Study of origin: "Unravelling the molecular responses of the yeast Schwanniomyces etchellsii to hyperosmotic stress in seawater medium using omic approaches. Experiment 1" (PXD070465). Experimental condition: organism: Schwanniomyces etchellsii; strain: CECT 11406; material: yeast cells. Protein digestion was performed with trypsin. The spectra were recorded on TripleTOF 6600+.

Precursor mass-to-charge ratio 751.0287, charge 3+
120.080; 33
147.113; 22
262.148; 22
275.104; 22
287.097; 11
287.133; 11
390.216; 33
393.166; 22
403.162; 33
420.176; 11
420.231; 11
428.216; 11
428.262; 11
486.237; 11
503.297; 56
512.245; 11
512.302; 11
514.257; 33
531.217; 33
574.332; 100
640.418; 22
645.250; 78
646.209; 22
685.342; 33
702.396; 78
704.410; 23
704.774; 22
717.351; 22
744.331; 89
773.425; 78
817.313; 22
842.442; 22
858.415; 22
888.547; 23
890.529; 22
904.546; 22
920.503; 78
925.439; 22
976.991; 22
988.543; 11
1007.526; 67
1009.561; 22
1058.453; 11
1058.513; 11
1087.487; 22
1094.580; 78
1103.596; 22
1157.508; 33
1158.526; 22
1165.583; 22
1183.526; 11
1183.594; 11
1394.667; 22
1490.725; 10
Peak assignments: 574.332 -> y5 | 744.331 -> b6 | 920.503 -> y8 | 645.250 -> b5 | 702.396 -> y6 | 773.425 -> y7 | 1094.580 -> y10 | 1007.526 -> y9 | 503.297 -> y4 | 120.080 -> F immonium | 390.216 -> y3 | 403.162 -> b3 | 531.217 -> b4 | 1157.508 -> b10 | 262.148 -> y2 | 275.104 -> b2 | 1165.583 -> y11 | 1394.667 -> y13 | 1490.725 -> y14-NH3
Top hit: (pyro)-QYQQNVIDNASSFAQALQSR
Match confidence: 99%
Molecular formula: C96H147N29O34
Precursor mass error: -1.0 ppm
Share of listed intensity explained: 60%
Backbone bonds with an ion: 16 of 19
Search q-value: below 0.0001